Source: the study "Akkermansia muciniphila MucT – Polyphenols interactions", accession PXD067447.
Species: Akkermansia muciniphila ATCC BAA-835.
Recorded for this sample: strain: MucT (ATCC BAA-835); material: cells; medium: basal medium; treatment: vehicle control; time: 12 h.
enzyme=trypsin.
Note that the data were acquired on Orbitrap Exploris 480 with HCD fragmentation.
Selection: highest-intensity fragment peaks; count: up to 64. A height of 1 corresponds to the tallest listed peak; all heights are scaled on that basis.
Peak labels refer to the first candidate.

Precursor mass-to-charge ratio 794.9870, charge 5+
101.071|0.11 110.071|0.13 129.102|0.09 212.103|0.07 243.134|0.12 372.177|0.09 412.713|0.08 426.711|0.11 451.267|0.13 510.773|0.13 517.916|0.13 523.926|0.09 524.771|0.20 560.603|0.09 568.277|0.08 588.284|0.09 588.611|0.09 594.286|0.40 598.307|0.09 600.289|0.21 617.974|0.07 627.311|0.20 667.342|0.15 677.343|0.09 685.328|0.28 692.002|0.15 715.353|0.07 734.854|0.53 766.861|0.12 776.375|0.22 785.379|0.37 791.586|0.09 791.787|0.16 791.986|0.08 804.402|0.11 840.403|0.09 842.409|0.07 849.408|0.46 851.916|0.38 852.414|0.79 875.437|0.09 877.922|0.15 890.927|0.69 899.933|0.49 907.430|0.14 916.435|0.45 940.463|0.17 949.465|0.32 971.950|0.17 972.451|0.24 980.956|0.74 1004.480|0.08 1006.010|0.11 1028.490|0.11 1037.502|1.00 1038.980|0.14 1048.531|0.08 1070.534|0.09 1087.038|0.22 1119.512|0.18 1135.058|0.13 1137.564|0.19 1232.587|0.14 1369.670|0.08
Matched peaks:
| m/z | ion |
|---|---|
| 451.267 | y3+ |
| 667.342 | y5+ |
| 804.402 | y6+ |
| 875.437 | y7+ |
| 1004.480 | y8+ |
| 1119.512 | y9+ |
| 1232.587 | y10+ |
| 1369.670 | y11+ |
| 685.328 | y11++ |
| 766.861 | y12++ |
| 851.916 | y14++ |
| 568.277 | y14+++ |
| 916.435 | y15++ |
| 980.956 | y16++ |
| 1037.502 | y17++ |
| 692.002 | y17+++ |
| 1087.038 | y18++ |
| 1137.564 | y19++ |
| 715.353 | b6+ |
| 852.414 | b7+ |
| 426.711 | b7++ |
| 949.465 | b8+ |
| 1048.531 | b9+ |
| 524.771 | b9++ |
| 598.307 | b10++ |
| 677.343 | b12++ |
| 734.854 | b13++ |
| 785.379 | b14++ |
| 523.926 | b14+++ |
| 849.408 | b15++ |
| 899.933 | b16++ |
| 600.289 | b16+++ |
| 1006.010 | b18++ |
| 1070.534 | b19++ |
| 1135.058 | b20++ |
| 907.430 | y15-H2O++ |
| 971.950 | y16-H2O++ |
| 972.451 | y16-NH3++ |
| 1028.490 | y17-H2O++ |
| 776.375 | b14-H2O++ |
| 840.403 | b15-H2O++ |
| 890.927 | b16-H2O++ |
| 940.463 | b17-H2O++ |
| 791.586 | p-NH3^5 |
| 243.134 | internal IE |
| 372.177 | internal LEE |
| 101.071 | imm. Q |
| 110.071 | imm. H |
| 791.787 | p-NH3^5 isotope |
| 791.986 | p-NH3^5 2nd isotope |
Top candidate: MIERGQHPVFGTDTQTVLEEIGYHLDEAHTDLYR, probability 0.99
Mods: none
Molecular formula: C174H264N48O57S
Precursor error: +0.8 ppm
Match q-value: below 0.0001
Source protein: Glutamine amidotransferase class-II (Amuc_0458, B2UNI4)
Measured neutral mass: 3969.899 Da
Residues whose order the peaks leave open: M1-Q6, G11-T12, I21-G22, T30-D31, L32-R34